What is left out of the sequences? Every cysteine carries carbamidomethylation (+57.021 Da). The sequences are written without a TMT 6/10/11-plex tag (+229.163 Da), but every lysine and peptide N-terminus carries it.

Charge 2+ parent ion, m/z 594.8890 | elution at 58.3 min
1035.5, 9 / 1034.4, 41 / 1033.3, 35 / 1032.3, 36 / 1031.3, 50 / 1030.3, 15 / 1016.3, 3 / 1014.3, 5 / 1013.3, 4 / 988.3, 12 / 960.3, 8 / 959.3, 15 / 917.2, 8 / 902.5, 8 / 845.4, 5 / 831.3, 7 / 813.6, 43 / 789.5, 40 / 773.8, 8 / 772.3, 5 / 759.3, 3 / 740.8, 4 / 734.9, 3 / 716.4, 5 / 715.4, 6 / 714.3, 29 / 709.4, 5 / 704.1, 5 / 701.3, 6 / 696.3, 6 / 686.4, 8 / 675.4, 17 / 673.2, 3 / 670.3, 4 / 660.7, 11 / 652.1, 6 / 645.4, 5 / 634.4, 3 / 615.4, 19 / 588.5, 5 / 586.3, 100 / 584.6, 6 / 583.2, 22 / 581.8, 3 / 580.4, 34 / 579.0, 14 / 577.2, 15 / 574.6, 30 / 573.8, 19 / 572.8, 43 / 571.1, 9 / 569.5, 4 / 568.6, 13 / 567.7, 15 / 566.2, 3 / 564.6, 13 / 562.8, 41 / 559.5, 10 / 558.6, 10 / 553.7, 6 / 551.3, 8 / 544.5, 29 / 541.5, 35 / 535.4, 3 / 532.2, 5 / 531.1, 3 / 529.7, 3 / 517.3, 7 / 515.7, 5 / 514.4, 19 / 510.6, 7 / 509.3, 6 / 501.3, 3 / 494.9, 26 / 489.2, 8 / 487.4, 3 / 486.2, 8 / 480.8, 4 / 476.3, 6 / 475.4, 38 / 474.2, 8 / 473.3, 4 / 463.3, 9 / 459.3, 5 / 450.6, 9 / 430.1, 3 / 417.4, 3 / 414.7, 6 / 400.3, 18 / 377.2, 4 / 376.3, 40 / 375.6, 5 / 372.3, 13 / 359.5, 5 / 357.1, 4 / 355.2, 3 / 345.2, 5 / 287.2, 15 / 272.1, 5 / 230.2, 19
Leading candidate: GINTVVK 99%
Theoretical neutral mass: 1187.7644 Da
Precursor error: -0.8 ppm
Backbone bonds with an ion: 6 of 6
Protein's organism: Homo sapiens
Order not fixed by the main ion series: none
Ion assignments:
376.3,y1+
475.4,y2+
574.6,y3+
789.5,y5+
902.5,y6+
287.2,b1+
400.3,b2+
514.4,b3+
615.4,b4+
714.3,b5+
813.6,b6+
372.3,a2+
686.4,a5+
586.3,parent-H2O++
377.2,y1+ 13C
476.3,y2+ 13C
715.4,b5+ 13C

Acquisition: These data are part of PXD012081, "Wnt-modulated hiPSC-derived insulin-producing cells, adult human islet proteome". Source species: Homo sapiens. Experimental condition: run type: fraction series; material: hiPSC-derived pancreatic endocrine cells and adult pancreatic islets (mixed in TMT pool); extract: basic pH reversed-phase peptide fraction. Proteins were proteolysed with trypsin. Acquisition: CID on Orbitrap Fusion. Fragment tolerance: 0.5 m/z.